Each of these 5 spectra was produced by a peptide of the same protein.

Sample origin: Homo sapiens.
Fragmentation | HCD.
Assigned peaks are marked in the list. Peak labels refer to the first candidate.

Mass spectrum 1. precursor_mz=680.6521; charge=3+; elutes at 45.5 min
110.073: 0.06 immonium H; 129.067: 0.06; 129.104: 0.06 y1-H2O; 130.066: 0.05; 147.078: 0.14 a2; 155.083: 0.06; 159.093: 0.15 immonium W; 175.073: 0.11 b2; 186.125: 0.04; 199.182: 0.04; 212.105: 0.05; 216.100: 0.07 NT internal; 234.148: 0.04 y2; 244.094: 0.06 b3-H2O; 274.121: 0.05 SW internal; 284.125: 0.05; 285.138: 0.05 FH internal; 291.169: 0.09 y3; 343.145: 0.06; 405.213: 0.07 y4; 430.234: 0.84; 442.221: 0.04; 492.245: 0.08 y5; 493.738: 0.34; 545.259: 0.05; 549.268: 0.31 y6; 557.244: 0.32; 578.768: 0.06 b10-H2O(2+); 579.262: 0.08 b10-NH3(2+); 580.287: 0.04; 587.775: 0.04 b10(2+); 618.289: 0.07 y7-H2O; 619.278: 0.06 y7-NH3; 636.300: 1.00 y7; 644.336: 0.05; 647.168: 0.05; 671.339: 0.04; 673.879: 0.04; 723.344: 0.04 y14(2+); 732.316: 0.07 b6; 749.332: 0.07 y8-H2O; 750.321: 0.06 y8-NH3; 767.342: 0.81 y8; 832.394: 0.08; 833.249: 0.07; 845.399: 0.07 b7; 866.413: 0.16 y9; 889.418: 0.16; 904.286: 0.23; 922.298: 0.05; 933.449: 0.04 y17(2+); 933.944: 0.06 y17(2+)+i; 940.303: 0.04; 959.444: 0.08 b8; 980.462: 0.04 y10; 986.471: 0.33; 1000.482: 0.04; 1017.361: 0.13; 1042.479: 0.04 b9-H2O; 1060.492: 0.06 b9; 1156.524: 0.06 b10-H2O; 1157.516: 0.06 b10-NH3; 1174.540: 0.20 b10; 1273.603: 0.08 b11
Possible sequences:
1. SSSWFHLNTNVMSGSNGSK: 99%

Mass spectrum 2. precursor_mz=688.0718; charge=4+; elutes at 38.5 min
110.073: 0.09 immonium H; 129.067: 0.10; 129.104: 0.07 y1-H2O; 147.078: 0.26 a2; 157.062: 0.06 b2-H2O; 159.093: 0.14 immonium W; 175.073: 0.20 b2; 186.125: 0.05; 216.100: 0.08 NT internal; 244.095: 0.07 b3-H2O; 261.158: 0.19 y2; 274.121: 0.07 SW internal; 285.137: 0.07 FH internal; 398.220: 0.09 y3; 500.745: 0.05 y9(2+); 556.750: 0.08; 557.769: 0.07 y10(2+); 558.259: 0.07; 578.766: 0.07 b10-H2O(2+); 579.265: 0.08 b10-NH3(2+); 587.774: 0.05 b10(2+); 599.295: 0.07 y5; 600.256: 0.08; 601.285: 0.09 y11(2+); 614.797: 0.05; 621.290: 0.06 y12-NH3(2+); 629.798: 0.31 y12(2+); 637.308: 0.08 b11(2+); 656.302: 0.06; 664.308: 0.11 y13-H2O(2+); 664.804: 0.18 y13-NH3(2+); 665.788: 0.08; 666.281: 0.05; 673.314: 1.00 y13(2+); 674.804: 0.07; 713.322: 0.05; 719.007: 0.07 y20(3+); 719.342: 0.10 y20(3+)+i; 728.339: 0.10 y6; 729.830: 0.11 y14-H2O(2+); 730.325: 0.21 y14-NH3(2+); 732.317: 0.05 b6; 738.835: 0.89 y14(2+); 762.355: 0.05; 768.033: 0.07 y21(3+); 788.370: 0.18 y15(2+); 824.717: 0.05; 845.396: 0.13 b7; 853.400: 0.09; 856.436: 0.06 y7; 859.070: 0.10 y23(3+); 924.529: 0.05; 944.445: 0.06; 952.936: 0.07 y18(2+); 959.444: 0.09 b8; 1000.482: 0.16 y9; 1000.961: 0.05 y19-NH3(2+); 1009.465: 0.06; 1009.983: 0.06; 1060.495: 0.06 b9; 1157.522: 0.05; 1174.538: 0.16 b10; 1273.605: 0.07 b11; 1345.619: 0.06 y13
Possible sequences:
1. SSSWFHLNTNVMSGSNGSKENSHNK: 99%

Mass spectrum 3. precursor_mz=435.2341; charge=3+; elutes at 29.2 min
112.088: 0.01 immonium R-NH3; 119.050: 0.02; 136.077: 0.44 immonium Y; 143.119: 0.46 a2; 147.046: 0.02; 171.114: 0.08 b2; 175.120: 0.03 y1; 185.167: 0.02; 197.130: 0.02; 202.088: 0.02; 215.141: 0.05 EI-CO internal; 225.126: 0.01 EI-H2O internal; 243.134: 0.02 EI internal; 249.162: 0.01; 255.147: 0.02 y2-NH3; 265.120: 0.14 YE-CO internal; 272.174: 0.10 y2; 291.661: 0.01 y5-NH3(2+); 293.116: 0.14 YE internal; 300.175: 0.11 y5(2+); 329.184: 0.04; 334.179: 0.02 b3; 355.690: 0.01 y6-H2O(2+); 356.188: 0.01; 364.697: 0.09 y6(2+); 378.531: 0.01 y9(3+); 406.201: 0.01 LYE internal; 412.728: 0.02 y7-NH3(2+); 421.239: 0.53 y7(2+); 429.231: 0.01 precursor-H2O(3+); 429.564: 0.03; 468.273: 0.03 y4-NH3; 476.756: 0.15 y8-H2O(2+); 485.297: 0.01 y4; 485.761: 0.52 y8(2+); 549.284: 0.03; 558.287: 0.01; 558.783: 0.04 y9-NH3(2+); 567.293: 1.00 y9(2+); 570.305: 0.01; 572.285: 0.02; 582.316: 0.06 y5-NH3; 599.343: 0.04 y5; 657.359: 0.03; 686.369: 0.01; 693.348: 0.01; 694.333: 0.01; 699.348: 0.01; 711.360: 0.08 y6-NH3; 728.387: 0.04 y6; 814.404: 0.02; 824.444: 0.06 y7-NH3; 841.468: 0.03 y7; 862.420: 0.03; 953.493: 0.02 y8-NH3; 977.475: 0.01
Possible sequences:
1. GLYEIENGRPR: 99%

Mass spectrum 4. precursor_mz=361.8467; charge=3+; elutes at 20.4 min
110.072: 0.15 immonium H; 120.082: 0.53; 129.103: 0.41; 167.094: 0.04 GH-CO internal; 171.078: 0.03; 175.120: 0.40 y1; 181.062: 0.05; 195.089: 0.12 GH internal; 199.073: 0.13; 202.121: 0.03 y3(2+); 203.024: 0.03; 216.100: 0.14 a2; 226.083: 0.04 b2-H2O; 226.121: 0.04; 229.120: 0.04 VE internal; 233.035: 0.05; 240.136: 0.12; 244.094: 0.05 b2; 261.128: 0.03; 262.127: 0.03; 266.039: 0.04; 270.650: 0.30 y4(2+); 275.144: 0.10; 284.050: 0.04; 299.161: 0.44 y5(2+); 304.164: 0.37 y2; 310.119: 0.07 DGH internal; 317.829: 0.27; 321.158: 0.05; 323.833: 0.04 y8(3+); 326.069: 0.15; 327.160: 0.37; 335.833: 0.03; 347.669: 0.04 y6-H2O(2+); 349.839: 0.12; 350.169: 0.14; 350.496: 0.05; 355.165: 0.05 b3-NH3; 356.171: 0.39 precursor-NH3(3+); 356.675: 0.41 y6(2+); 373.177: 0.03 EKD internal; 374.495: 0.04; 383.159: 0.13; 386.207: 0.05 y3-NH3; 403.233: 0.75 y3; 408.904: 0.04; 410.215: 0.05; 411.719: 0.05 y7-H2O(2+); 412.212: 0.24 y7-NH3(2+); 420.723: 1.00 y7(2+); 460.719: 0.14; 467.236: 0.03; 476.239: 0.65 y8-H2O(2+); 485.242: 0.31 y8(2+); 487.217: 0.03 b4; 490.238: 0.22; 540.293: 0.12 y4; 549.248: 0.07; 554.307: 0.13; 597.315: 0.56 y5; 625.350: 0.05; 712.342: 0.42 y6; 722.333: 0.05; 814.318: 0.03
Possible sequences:
1. NEKDGHVER: 99%

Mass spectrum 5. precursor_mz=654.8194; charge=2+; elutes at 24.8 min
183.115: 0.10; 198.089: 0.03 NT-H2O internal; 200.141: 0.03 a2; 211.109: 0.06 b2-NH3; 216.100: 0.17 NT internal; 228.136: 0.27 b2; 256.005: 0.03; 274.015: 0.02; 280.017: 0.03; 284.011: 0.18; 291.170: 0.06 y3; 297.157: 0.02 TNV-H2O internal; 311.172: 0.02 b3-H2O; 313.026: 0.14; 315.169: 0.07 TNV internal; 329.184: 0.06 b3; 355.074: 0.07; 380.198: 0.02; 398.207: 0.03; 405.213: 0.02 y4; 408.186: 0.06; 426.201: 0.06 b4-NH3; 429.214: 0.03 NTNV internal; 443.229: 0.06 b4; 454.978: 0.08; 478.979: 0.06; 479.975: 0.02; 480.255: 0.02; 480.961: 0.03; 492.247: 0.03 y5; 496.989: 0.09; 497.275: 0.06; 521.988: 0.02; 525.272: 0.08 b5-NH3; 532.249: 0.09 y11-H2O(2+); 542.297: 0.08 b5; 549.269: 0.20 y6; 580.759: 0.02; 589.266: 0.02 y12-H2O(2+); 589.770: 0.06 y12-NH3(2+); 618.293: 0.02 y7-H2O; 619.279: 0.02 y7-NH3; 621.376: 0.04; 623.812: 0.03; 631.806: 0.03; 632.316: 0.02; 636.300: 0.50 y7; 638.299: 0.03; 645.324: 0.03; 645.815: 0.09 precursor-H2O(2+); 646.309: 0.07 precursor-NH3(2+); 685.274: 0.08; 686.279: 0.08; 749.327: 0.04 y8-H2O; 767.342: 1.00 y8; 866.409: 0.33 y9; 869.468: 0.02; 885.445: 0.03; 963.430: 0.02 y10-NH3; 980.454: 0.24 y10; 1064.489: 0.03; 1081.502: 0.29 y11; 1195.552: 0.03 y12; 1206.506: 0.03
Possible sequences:
1. LNTNVMSGSNGSK: 99%

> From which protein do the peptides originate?
ADP-ribose pyrophosphatase, mitochondrial (NUDT9, Q9BW91).

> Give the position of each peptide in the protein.
SSSWFHLNTNVMSGSNGSK (40-58), SSSWFHLNTNVMSGSNGSKENSHNK (40-64), LNTNVMSGSNGSK (46-58), NEKDGHVER (125-133), GLYEIENGRPR (138-148).

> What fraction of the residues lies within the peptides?
13% of the protein: 45 of 350 residues.